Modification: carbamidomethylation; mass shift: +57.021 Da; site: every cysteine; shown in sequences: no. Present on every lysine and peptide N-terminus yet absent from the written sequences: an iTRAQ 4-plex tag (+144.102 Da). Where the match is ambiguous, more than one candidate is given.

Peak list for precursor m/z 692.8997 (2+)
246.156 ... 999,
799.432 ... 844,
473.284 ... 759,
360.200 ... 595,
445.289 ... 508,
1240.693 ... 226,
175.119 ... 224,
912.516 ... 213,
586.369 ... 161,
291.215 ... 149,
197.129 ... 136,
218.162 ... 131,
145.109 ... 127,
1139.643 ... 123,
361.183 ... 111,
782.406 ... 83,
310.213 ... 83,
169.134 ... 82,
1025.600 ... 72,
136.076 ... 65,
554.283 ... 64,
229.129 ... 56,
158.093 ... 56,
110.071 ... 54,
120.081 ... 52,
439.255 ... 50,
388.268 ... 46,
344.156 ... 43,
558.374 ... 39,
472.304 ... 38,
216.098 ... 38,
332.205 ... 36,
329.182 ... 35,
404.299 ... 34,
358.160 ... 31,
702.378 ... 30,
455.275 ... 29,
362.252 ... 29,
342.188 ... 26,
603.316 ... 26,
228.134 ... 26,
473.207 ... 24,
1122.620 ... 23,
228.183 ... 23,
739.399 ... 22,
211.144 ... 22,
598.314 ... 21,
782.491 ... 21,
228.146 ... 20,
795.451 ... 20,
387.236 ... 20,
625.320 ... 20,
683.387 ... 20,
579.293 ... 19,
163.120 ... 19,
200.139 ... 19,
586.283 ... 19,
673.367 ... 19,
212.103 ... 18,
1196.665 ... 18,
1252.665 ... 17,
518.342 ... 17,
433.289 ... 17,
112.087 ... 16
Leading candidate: TNIIPVIEDAR, 95%; alternatively TNIIPVLEDAR, 5%
Modifications: only the fixed ones
Theoretical neutral mass: 1383.7844 Da
Intensity explained: 85%
Bonds covered: 9 of 10
Precursor neutral mass: 1383.785 Da
Fragment matches, taking the likeliest candidate:
175.12 → y1
361.18 → y3
603.32 → y5
702.38 → y6
799.43 → y7
912.52 → y8
1025.60 → y9
246.16 → b1
360.20 → b2
473.28 → b3
586.37 → b4
782.49 → b6
1139.64 → b9
158.09 → y1-NH3
228.15 → y2-H2O
229.13 → y2-NH3
344.16 → y3-NH3
586.28 → y5-NH3
782.41 → y7-NH3
342.19 → b2-H2O
455.28 → b3-H2O
1122.62 → b9-NH3
218.16 → a1
332.21 → a2
445.29 → a3
558.37 → a4
169.13 → int. PV-CO
197.13 → int. PV
200.14 → int. NI-CO
211.14 → int. IP
228.13 → int. NI
310.21 → int. IPV
358.16 → int. IED
439.26 → int. PVIE
554.28 → int. PVIED
625.32 → int. PVIEDA
112.09 → imm. R-NH3
145.11 → intact tag

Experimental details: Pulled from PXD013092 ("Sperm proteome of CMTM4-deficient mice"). Source species: Mus musculus. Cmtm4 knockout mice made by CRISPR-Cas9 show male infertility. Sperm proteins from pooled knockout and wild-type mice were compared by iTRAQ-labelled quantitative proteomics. Protease: trypsin. The measurements were made on Q Exactive.